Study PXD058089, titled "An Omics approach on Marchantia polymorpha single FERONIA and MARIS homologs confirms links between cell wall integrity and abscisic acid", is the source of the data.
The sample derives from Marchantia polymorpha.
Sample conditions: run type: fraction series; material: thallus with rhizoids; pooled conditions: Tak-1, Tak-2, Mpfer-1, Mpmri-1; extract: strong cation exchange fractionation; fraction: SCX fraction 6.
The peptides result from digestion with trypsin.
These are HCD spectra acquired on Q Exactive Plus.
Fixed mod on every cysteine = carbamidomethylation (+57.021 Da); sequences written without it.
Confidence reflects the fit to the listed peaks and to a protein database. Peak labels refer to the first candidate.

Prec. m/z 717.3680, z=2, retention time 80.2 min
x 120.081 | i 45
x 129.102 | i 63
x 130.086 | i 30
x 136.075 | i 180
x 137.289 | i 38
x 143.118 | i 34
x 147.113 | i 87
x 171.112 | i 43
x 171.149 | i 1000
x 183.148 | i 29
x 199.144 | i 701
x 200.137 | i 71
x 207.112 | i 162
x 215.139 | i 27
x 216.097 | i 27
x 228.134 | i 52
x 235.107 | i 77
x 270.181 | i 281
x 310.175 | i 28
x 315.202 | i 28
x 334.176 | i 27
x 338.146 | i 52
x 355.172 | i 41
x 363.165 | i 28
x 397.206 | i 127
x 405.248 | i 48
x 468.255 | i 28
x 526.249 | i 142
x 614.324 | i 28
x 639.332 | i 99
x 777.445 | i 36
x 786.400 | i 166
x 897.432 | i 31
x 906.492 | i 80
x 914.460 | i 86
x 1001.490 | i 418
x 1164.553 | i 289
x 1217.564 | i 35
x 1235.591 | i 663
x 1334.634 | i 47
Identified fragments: y1 = 147.113; y2 = 310.175; y3 = 397.206; y4 = 526.249; y5 = 639.332; y6 = 786.400; y7 = 914.460; y8 = 1001.490; y9 = 1164.553; y10 = 1235.591; b2 = 199.144; b3 = 270.181; y1-H2O = 129.102; y1-NH3 = 130.086; y7-NH3 = 897.432; a2 = 171.149; internal VA-CO = 143.118; internal VA = 171.112; internal AY-CO = 207.112; internal SQ = 216.097; internal AY = 235.107; internal VAY = 334.176; internal SQF = 363.165; imm F = 120.081; imm Y = 136.075
What it could be:
* VVAYSQFLESYK (confidence 0.99)
Modified residues: none | Chemical formula: C68H100N14O20 | Calculated monoisotopic mass: 1432.7238 Da | Bonds covered: 10 of 11 | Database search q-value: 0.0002 | Protein match: 26S proteasome regulatory subunit RPN7 (AXG93_2018s1130, A0A176WFP0) | Order not fixed by the main ion series: none